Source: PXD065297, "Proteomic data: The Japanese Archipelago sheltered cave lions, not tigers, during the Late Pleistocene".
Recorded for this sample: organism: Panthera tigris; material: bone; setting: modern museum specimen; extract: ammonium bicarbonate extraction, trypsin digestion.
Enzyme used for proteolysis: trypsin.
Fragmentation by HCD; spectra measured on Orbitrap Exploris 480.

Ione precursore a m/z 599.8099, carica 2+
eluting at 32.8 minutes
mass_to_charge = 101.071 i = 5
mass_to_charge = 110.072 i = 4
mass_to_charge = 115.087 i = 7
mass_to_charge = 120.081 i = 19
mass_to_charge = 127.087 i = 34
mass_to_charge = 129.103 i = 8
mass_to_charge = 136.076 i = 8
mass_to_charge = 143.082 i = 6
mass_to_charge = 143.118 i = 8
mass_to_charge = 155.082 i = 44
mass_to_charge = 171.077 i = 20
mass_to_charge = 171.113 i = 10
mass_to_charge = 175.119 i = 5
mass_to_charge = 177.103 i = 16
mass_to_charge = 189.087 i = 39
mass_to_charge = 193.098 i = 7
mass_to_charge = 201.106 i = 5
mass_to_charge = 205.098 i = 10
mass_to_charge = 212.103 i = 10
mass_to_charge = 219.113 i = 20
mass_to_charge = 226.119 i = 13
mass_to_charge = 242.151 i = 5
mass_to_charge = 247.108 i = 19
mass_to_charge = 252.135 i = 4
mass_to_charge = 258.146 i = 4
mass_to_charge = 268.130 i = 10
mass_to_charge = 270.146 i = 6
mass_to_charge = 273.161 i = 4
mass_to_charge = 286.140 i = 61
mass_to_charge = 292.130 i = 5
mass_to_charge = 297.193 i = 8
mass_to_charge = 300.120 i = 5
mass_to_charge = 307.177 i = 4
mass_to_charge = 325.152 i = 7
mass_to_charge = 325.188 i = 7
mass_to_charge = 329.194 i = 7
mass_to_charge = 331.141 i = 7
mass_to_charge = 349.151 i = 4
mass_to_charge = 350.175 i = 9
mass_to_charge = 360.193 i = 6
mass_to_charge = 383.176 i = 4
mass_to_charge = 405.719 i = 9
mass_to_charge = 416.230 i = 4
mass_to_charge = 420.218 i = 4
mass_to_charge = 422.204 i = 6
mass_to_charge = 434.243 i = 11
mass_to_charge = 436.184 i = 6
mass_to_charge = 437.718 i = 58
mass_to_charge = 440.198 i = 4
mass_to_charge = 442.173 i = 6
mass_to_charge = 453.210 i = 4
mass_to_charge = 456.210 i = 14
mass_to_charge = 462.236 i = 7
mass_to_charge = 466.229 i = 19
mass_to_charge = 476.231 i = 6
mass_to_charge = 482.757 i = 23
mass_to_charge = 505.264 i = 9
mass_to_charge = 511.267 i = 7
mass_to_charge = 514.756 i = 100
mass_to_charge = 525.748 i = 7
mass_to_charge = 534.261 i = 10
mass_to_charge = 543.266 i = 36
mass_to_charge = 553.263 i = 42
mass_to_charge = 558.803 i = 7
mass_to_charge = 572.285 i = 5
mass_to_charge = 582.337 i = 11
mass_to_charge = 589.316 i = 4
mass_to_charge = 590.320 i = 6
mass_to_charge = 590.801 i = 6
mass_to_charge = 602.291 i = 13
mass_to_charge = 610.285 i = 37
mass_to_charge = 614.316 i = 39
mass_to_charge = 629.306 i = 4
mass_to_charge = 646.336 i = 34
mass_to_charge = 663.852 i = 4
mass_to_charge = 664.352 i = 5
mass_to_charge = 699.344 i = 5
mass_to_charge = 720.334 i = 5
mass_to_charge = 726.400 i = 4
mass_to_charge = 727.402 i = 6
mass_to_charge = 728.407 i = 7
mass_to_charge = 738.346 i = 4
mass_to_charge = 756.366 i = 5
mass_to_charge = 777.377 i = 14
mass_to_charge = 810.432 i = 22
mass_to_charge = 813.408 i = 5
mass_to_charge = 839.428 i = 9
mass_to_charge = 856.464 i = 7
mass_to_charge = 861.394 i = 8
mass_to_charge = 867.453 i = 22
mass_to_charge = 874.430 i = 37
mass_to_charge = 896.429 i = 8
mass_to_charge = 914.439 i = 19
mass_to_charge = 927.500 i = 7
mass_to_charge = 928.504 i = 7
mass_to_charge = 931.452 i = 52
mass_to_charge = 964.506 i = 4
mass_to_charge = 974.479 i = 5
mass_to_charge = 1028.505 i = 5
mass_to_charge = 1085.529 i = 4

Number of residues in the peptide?
12 residues.

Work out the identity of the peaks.
143.118 [a2], 171.113 [b2], 175.119 [y1], 212.103 [internal-GPG], 252.135 [internal-PGP], 297.193 [a4], 307.177 [b4-H2O], 325.188 [b4], 329.194 [y3], 383.176 [internal-PGPM], 405.719 [y8-CH4SO^2], 437.718 [y8^2], 440.198 [internal-PGPMG], 466.229 [y9^2], 476.231 [y4], 482.757 [y10-CH4SO^2], 511.267 [y11-CH4SO^2], 514.756 [y10^2], 543.266 [y11^2], 572.285 [y5-NH3], 582.337 [y6-CH4SO], 589.316 [y5], 590.801 [precursor-H2O^2], 629.306 [y6-NH3], 646.336 [y6], 777.377 [y7], 810.432 [y8-CH4SO], 867.453 [y9-CH4SO], 874.430 [y8], 931.452 [y9], 964.506 [y10-CH4SO], 1028.505 [y10], 1085.529 [y11]

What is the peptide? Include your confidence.
LGPGPMGLM(ox)GPR
Conf.: high, 98%

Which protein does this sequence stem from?
Collagen type I alpha 2 chain (COL1A2, A0A8C8XMR9, Panthera leo), residues 89 to 100.

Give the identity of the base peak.
m/z 514.756 corresponds to y10^2, i.e. the last 10 residues (PGPMGLMGPR), charge 2+.

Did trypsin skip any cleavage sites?
It has none.